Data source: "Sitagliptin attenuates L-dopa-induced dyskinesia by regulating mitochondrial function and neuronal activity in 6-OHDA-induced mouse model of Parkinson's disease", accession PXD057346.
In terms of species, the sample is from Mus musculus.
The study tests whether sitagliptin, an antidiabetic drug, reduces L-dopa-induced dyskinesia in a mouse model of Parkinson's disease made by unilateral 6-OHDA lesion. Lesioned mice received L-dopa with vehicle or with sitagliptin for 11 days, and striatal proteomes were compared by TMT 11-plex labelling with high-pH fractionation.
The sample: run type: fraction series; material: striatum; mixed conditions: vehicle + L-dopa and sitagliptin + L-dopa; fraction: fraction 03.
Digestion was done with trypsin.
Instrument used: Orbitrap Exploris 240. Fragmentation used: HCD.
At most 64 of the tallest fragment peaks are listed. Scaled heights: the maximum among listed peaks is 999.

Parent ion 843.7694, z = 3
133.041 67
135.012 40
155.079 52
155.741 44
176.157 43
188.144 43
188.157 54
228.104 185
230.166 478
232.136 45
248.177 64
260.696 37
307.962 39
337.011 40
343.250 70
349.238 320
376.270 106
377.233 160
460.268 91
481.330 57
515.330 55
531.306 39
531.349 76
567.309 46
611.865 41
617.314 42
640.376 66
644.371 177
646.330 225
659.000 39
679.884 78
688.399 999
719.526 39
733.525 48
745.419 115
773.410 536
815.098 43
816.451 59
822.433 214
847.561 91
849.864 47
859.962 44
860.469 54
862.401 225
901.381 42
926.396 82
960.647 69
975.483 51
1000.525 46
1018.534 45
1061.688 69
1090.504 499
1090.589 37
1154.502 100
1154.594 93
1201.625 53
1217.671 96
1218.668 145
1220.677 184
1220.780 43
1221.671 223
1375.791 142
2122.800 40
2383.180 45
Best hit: [+229.1629]-FM[+15.9949]ADTDLDPGC[+57.0215]TLNK[+229.1629]K[+229.1629]
P(correct): 99%
Modified residues: a TMT 6/10/11-plex tag on the N-terminus, oxidation on M2, carbamidomethylation on C11, a TMT 6/10/11-plex tag on K15 and a TMT 6/10/11-plex tag on K16
Elemental formula: C101[13C]12H184N23[15N]3O34S2
Theoretical neutral mass: 2528.3223 Da
Precursor error: -14.2 ppm
Intensity explained: 58%
Bond coverage: 9 of 15
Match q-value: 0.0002
Protein's organism: Mus musculus
Observed mass: 2528.286 Da
Stretches of unproven order: M2-T5, L7-D8, P9-C11
Marked peaks:
imm C(cam): 133.041
tag ion: 230.166
a1: 349.238
y1: 376.270
b1: 377.233
b2-CH4SO: 460.268
b3-CH4SO: 531.306
y5(2+): 531.349
a3: 567.309
b4-CH4SO: 646.330
y8-NH3(2+): 679.884
y8(2+): 688.399
y2: 733.525
precursor-CH4SO(3+): 822.433
y3: 847.561
y11(2+): 859.962
y11(2+) M+1: 860.469
b6-CH4SO: 862.401
b6: 926.396
y4: 960.647
b7-CH4SO: 975.483
y5: 1061.688
b8-CH4SO: 1090.504
b8: 1154.502
y8: 1375.791